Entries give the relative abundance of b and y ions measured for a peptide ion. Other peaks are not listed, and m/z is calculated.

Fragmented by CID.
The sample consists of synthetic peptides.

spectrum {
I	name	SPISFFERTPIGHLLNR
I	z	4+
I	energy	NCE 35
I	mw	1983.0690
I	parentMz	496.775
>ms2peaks
145.085 = 1 [y2 2+],
175.119 = 30 [y1],
185.092 = 392 [b2],
218.134 = 4 [y5 3+],
237.142 = 29 [y6 3+],
258.169 = 60 [y4 2+],
289.162 = 66 [y2],
298.176 = 290 [b3],
307.187 = 32 [y8 3+],
326.698 = 123 [y5 2+],
355.209 = 135 [y6 2+],
385.208 = 150 [b4],
392.904 = 175 [y10 3+],
402.246 = 515 [y3],
411.751 = 51 [y7 2+],
435.918 = 104 [y11 3+],
460.277 = 215 [y8 2+],
482.748 = 297 [b8 2+],
484.941 = 816 [y12 3+],
490.589 = 126 [b13 3+],
515.330 = 488 [y4],
528.284 = 240 [b14 3+],
532.277 = 40 [b5],
533.272 = 92 [b9 2+],
581.798 = 122 [b10 2+],
588.852 = 196 [y10 2+],
603.993 = 199 [b16 3+],
633.020 = 1000 [y16 3+],
638.340 = 65 [b11 2+],
652.389 = 108 [y5],
653.373 = 227 [y11 2+],
666.851 = 144 [b12 2+],
679.345 = 187 [b6],
709.410 = 123 [y6],
726.907 = 247 [y12 2+],
735.380 = 269 [b13 2+],
791.922 = 34 [b14 2+],
800.441 = 324 [y13 2+],
808.388 = 23 [b7],
822.494 = 22 [y7],
843.957 = 269 [y14 2+],
848.464 = 27 [b15 2+],
900.499 = 12 [y15 2+],
905.486 = 2 [b16 2+],
919.547 = 11 [y8],
964.489 = 3 [b8],
1065.536 = 6 [b9]
}

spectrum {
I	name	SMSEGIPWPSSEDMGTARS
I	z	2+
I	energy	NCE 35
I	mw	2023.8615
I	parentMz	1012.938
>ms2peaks
306.112 = 3 [b3],
333.188 = 6 [y3],
434.236 = 7 [y4],
435.154 = 4 [b4],
477.203 = 3 [y9 2+],
491.257 = 19 [y5],
492.176 = 22 [b5],
569.246 = 45 [y11 2+],
605.260 = 107 [b6],
622.298 = 57 [y6],
662.285 = 12 [y12 2+],
702.313 = 18 [b7],
710.812 = 102 [y13 2+],
737.325 = 42 [y7],
767.354 = 54 [y14 2+],
860.386 = 43 [y16 2+],
866.367 = 31 [y8],
888.392 = 162 [b8],
903.902 = 51 [y17 2+],
953.399 = 40 [y9],
960.417 = 79 [b18 2+],
969.422 = 52 [y18 2+],
985.445 = 70 [b9],
1040.431 = 14 [y10],
1072.477 = 6 [b10],
1137.484 = 448 [y11],
1159.509 = 13 [b11],
1288.551 = 17 [b12],
1323.563 = 33 [y12],
1403.578 = 24 [b13],
1420.616 = 1000 [y13],
1533.700 = 11 [y14],
1534.619 = 16 [b14],
1590.722 = 22 [y15],
1591.640 = 9 [b15],
1692.688 = 6 [b16],
1719.764 = 1 [y16],
1763.725 = 8 [b17]
}

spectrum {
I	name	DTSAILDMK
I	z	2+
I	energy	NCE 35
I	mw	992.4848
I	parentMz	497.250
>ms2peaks
147.113 = 20 [y1],
217.082 = 93 [b2],
278.153 = 94 [y2],
304.114 = 24 [b3],
310.178 = 14 [y5 2+],
345.696 = 15 [y6 2+],
375.151 = 206 [b4],
389.212 = 25 [y7 2+],
393.180 = 107 [y3],
439.736 = 17 [y8 2+],
488.235 = 1000 [b5],
506.264 = 147 [y4],
601.319 = 70 [b6],
619.348 = 117 [y5],
690.385 = 85 [y6],
716.346 = 141 [b7],
777.417 = 290 [y7],
847.387 = 46 [b8],
878.465 = 1 [y8]
}

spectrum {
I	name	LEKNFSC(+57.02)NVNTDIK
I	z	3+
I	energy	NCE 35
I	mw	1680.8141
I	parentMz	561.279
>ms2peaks
186.118 = 19 [b3 2+],
188.116 = 14 [y3 2+],
243.134 = 170 [b2],
243.140 = 170 [b4 2+],
260.197 = 121 [y2],
295.661 = 18 [y5 2+],
345.195 = 37 [y6 2+],
360.190 = 51 [b6 2+],
371.229 = 25 [b3],
375.224 = 67 [y3],
402.217 = 39 [y7 2+],
440.205 = 80 [b7 2+],
476.271 = 200 [y4],
482.232 = 453 [y8 2+],
485.272 = 95 [b4],
497.227 = 135 [b8 2+],
525.748 = 144 [y9 2+],
546.761 = 380 [b9 2+],
590.314 = 866 [y5],
599.282 = 28 [y10 2+],
603.782 = 41 [b10 2+],
632.340 = 97 [b5],
654.306 = 72 [b11 2+],
656.304 = 52 [y11 2+],
689.383 = 223 [y6],
711.820 = 419 [b12 2+],
719.372 = 127 [b6],
720.351 = 1000 [y12 2+],
768.362 = 106 [b13 2+],
784.872 = 367 [y13 2+],
803.426 = 196 [y7],
879.403 = 67 [b7],
963.456 = 60 [y8],
993.446 = 56 [b8],
1050.488 = 14 [y9],
1092.514 = 21 [b9],
1206.557 = 2 [b10],
1307.605 = 1 [b11],
1311.600 = 4 [y11],
1422.632 = 2 [b12]
}

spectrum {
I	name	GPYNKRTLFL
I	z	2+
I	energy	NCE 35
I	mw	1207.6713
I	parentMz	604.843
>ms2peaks
279.170 = 147 [y2],
318.145 = 48 [b3],
325.205 = 1 [y5 2+],
358.696 = 16 [b6 2+],
389.253 = 13 [y6 2+],
392.254 = 15 [y3],
409.219 = 34 [b7 2+],
432.188 = 89 [b4],
446.274 = 59 [y7 2+],
465.761 = 394 [b8 2+],
493.302 = 12 [y4],
527.806 = 143 [y8 2+],
539.296 = 1000 [b9 2+],
560.283 = 30 [b5],
576.332 = 119 [y9 2+],
649.403 = 220 [y5],
716.384 = 107 [b6],
777.498 = 163 [y6],
817.432 = 57 [b7],
891.541 = 257 [y7],
930.516 = 194 [b8],
1054.604 = 92 [y8],
1077.584 = 15 [b9],
1151.657 = 1 [y9]
}

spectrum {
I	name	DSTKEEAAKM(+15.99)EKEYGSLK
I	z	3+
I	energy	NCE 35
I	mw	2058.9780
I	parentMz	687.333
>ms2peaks
203.066 = 2 [b2],
260.197 = 23 [y2],
284.160 = 16 [y5 2+],
304.114 = 23 [b3],
347.229 = 15 [y3],
381.169 = 11 [b7 2+],
404.250 = 55 [y4],
412.729 = 34 [y7 2+],
432.209 = 29 [b4],
477.251 = 9 [y8 2+],
480.735 = 21 [b9 2+],
550.768 = 395 [y9 2+],
554.253 = 25 [b10 2+],
561.251 = 94 [b5],
567.314 = 215 [y5],
614.816 = 263 [y10 2+],
618.774 = 120 [b11 2+],
682.822 = 4 [b12 2+],
690.294 = 35 [b6],
696.356 = 124 [y6],
747.343 = 73 [b13 2+],
750.374 = 335 [y13 2+],
761.331 = 99 [b7],
814.895 = 1000 [y14 2+],
824.451 = 197 [y7],
828.875 = 96 [b14 2+],
832.368 = 159 [b8],
857.385 = 51 [b15 2+],
878.943 = 399 [y15 2+],
900.901 = 221 [b16 2+],
929.467 = 102 [y16 2+],
953.494 = 187 [y8],
957.443 = 427 [b17 2+],
960.463 = 141 [b9],
1100.529 = 122 [y9],
1107.499 = 6 [b10],
1228.624 = 29 [y10],
1236.541 = 19 [b11],
1364.636 = 6 [b12],
1370.698 = 11 [y12],
1713.764 = 1 [b15]
}

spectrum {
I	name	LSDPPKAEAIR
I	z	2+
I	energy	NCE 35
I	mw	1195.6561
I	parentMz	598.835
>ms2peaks
175.119 = 9 [y1],
201.123 = 2 [b2],
280.164 = 1 [y5 2+],
288.203 = 2 [y2],
316.150 = 7 [b3],
344.211 = 18 [y6 2+],
355.198 = 2 [b7 2+],
359.240 = 22 [y3],
392.737 = 55 [y7 2+],
413.203 = 6 [b4],
441.264 = 1000 [y8 2+],
455.237 = 1 [b9 2+],
488.283 = 10 [y4],
498.777 = 42 [y9 2+],
510.256 = 4 [b5],
542.293 = 41 [y10 2+],
559.320 = 114 [y5],
638.351 = 3 [b6],
687.415 = 16 [y6],
709.388 = 2 [b7],
784.468 = 54 [y7],
838.430 = 11 [b8],
881.520 = 53 [y8],
909.468 = 3 [b9],
996.547 = 8 [y9],
1022.552 = 12 [b10],
1083.579 = 2 [y10]
}

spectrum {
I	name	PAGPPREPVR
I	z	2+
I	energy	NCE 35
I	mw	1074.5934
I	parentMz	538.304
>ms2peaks
169.097 = 79 [b2],
175.119 = 341 [y1],
226.119 = 98 [b3],
274.187 = 26 [y2],
323.171 = 36 [b4],
328.696 = 13 [y5 2+],
353.188 = 103 [b7 2+],
371.240 = 817 [y3],
377.222 = 118 [y6 2+],
401.714 = 38 [b8 2+],
420.224 = 51 [b5],
425.748 = 212 [y7 2+],
451.248 = 557 [b9 2+],
454.259 = 188 [y8 2+],
489.778 = 203 [y9 2+],
500.283 = 200 [y4],
576.325 = 156 [b6],
656.384 = 13 [y5],
705.368 = 1000 [b7],
753.437 = 37 [y6],
802.421 = 25 [b8],
850.489 = 34 [y7],
901.489 = 892 [b9],
907.511 = 33 [y8],
978.548 = 23 [y9]
}

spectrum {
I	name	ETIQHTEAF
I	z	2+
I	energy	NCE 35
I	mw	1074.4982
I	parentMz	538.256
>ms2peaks
166.086 = 881 [y1],
231.098 = 69 [b2],
237.123 = 982 [y2],
305.153 = 15 [b5 2+],
344.182 = 21 [b3],
366.166 = 44 [y3],
420.198 = 68 [b7 2+],
423.211 = 117 [y7 2+],
455.717 = 852 [b8 2+],
467.214 = 96 [y4],
472.240 = 68 [b4],
473.735 = 35 [y8 2+],
604.273 = 378 [y5],
609.299 = 86 [b5],
710.347 = 88 [b6],
732.331 = 224 [y6],
839.389 = 774 [b7],
845.415 = 228 [y7],
910.427 = 1000 [b8],
946.463 = 5 [y8]
}

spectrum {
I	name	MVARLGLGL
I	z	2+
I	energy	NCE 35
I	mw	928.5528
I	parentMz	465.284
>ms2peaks
132.102 = 5 [y1],
189.123 = 132 [y2],
231.116 = 264 [b2],
286.173 = 1 [b5 2+],
302.153 = 70 [b3],
302.207 = 70 [y3],
314.684 = 5 [b6 2+],
314.711 = 5 [y6 2+],
350.229 = 8 [y7 2+],
359.229 = 42 [y4],
371.226 = 29 [b7 2+],
399.736 = 109 [b8 2+],
399.763 = 109 [y8 2+],
458.254 = 70 [b4],
472.313 = 48 [y5],
571.338 = 91 [b5],
628.360 = 148 [b6],
628.414 = 148 [y6],
699.451 = 1000 [y7],
741.444 = 286 [b7],
798.465 = 227 [b8],
798.520 = 227 [y8]
}

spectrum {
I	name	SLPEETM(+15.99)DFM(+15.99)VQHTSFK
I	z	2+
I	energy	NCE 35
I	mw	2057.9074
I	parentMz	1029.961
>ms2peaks
294.181 = 5 [y2],
298.176 = 5 [b3],
381.213 = 45 [y3],
427.219 = 7 [b4],
482.261 = 45 [y4],
497.245 = 8 [y8 2+],
556.261 = 145 [b5],
570.779 = 2 [y9 2+],
619.320 = 90 [y5],
628.292 = 5 [y10 2+],
657.309 = 9 [b6],
747.378 = 68 [y6],
752.334 = 40 [y12 2+],
789.334 = 2 [b13 2+],
804.344 = 11 [b7],
816.855 = 62 [y13 2+],
839.858 = 13 [b14 2+],
846.447 = 66 [y7],
881.377 = 22 [y14 2+],
883.374 = 41 [b15 2+],
919.371 = 41 [b8],
929.903 = 1000 [y15 2+],
956.908 = 85 [b16 2+],
986.445 = 46 [y16 2+],
993.482 = 148 [y8],
1066.440 = 9 [b9],
1140.551 = 132 [y9],
1213.475 = 15 [b10],
1255.578 = 62 [y10],
1312.544 = 22 [b11],
1402.613 = 47 [y11],
1440.602 = 30 [b12],
1503.661 = 48 [y12],
1577.661 = 34 [b13],
1632.703 = 25 [y13],
1678.709 = 23 [b14],
1761.746 = 9 [y14],
1765.741 = 11 [b15],
1858.799 = 5 [y15],
1912.809 = 7 [b16]
}

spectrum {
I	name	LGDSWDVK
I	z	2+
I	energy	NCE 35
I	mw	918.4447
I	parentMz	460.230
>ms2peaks
147.113 = 68 [y1],
171.113 = 255 [b2],
246.181 = 617 [y2],
274.147 = 8 [y4 2+],
286.140 = 173 [b3],
317.663 = 1 [y5 2+],
361.208 = 95 [y3],
373.172 = 93 [b4],
375.177 = 19 [y6 2+],
403.688 = 2 [y7 2+],
547.287 = 195 [y4],
559.251 = 37 [b5],
634.320 = 337 [y5],
674.278 = 651 [b6],
749.346 = 979 [y6],
773.346 = 93 [b7],
806.368 = 1000 [y7]
}